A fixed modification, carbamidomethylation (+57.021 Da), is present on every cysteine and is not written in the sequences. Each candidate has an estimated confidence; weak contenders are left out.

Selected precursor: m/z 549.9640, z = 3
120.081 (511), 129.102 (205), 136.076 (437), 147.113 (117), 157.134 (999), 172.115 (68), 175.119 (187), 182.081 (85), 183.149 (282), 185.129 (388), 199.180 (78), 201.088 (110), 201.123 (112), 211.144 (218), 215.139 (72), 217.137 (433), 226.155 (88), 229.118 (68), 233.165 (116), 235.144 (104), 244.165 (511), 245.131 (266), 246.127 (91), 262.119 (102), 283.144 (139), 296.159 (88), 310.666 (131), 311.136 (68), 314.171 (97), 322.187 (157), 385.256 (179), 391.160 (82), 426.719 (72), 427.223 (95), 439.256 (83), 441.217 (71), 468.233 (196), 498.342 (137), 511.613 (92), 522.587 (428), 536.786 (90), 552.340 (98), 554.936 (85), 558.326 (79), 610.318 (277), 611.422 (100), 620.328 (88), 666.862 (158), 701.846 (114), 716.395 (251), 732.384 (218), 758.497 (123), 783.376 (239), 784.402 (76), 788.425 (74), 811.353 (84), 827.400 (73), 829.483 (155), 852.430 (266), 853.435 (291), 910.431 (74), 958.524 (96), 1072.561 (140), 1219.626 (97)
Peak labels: 147.113 = y1 +K, 244.165 = y2 +P, 716.395 = y6, 829.483 = y7 +L, 958.524 = y8 +E, 1072.561 = y9 +N, 536.786 = y9++, 1219.626 = y10 +F, 610.318 = y10++, 666.862 = y11++ +L, 732.384 = y12++ +M, 185.129 = b2 +AI, 129.102 = y1-H2O, 226.155 = y2-H2O, 157.134 = a2, 391.160 = internal-FNE, 120.081 = imm(F)
Candidate peptides: {"AIMLFNELSEQKPK": 0.99}
Modifications: none | Chemical formula: C74H122N18O22S | Calculated mass: 1646.8702 Da | Share of listed intensity explained: 39% | Bonds covered: 9 of 13 | Taxon: Psylliodes chrysocephalus | Observed mass: 1646.870 Da

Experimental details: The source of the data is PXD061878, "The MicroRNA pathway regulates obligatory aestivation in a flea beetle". Sample: Psylliodes chrysocephalus. The study asks whether the microRNA pathway regulates obligatory summer dormancy (aestivation) in the cabbage stem flea beetle. Female adults fed dsRNA against Dicer-1 and Drosha, or control dsRNA against GFP, were sampled before aestivation (5 days) and during aestivation (15 days), with controls also at 30 days. Whole-body proteomes were compared by label-free quantification. Sample details: material: whole body, adult females (pool of 4). enzyme=trypsin. Fragmentation was carried out by HCD, with Q Exactive as the instrument.